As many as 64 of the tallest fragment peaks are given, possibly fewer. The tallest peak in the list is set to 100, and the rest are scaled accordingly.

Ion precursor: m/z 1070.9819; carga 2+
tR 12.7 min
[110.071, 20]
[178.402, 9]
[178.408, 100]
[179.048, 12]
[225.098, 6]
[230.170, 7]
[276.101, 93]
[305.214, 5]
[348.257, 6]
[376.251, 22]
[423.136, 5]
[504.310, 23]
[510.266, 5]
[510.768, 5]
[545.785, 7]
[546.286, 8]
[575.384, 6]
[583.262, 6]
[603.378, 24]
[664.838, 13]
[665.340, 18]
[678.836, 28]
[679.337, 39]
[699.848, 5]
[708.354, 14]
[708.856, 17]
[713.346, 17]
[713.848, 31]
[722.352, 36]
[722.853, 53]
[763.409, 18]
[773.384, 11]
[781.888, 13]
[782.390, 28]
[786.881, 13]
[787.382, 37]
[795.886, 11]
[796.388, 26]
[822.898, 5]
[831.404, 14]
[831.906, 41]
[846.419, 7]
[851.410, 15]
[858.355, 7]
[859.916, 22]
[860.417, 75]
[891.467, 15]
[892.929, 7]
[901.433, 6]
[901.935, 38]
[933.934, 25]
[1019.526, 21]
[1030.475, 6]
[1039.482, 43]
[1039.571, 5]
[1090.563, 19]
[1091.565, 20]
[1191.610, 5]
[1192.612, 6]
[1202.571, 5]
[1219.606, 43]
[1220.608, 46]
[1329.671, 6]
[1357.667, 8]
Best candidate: [TMTpro]-AQVC[Carbamidomethyl]QQAEHSFAGM[Oxidation]PC[Carbamidomethyl] 99%
PTMs: a TMTpro tag on the N-terminus, carbamidomethylation on C4, oxidation on M14 and carbamidomethylation on C16; Elemental formula: C82[13C]7H138N24[15N]2O29S3; Mass error: +1.5 ppm; Matched intensity: 52%; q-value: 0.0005; From protein: Galactokinase (GALK1, P51570); Position in protein: 167-182; Taxon: Homo sapiens; Cleavage: one end was not made by the enzyme; Residues whose order the peaks leave open: none
What each peak is:
ion	m/z
imm H	110.071
y(1)+	179.048
int. HS	225.098
y(2)+	276.101
intact tag	305.214
a(1)+	348.257
b(1)+	376.251
y(3)+	423.136
b(2)+	504.310
a(3)+	575.384
b(3)+	603.378
b(9)++	678.836
b(9)++ isotope	679.337
b(10)-H2O++	713.346
b(10)++	722.352
b(10)++ isotope	722.853
b(4)+	763.409
b(11)-H2O++	786.881
b(11)++	795.886
b(12)-NH3++	822.898
b(12)++	831.404
b(13)-NH3++	851.410
y(8)-CH4SO+	858.355
b(13)++	859.916
b(5)+	891.467
b(6)+	1019.526
b(7)+	1090.563
b(7)+ isotope	1091.565
a(8)+	1191.610
a(8)+ isotope	1192.612
b(8)-NH3+	1202.571
b(8)+	1219.606
b(8)+ isotope	1220.608

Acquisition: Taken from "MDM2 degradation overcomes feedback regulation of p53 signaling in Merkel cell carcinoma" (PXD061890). The sample originates from Homo sapiens. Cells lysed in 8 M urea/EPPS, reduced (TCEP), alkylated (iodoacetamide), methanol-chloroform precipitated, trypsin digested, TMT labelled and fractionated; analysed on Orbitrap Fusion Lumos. The protease used was trypsin. Fragment spectra were generated by HCD and measured on Orbitrap Fusion Lumos.